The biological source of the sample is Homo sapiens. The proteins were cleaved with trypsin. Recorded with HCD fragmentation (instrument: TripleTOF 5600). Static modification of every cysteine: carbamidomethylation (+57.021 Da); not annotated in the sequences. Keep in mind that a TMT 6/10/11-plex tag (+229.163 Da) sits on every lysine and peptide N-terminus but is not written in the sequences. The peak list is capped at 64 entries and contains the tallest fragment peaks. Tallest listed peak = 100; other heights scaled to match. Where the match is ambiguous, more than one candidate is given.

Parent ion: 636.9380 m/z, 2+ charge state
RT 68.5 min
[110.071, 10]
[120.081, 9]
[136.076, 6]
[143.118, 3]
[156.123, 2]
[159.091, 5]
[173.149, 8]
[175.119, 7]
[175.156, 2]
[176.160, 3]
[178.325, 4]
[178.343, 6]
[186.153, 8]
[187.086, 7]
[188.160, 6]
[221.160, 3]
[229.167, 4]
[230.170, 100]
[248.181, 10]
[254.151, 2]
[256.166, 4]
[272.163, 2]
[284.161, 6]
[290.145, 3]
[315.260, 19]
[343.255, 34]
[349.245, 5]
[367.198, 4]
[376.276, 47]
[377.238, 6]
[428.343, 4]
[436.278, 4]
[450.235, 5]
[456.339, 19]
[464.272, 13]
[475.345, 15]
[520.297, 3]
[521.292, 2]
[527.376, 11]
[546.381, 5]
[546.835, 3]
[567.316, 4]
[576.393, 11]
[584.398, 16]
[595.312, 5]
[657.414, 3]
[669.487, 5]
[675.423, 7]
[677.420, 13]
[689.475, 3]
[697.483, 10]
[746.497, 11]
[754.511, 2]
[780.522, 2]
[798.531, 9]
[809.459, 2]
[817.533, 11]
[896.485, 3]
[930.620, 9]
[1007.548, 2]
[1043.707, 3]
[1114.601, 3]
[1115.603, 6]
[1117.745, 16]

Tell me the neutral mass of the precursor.
1271.861 Da; that is (m/z − 1.00728) times 2.

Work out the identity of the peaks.
- y1, 376.276
- y2, 475.345
- y3, 576.393
- y4, 689.475
- y5, 746.497
- y6, 817.533
- y7, 930.620
- b1, 343.255
- b2, 456.339
- b3, 527.376
- b4, 584.398
- b5, 697.483
- b6, 798.531
- b6-18, 780.522
- a1, 315.260
- a2, 428.343
- a5, 669.487
- int GLT-18, 254.151
- int GLT, 272.163
- cleaved tag, 230.170

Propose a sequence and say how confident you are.
LLAGLTVK
Match confidence: 0.99

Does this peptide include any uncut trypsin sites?
None.

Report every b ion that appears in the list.
b1, b2, b3, b4, b5 and b6.

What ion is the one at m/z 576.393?
The ion y3 gives the peak at m/z 576.393; it corresponds to the last 3 residues (TVK), charge 1+.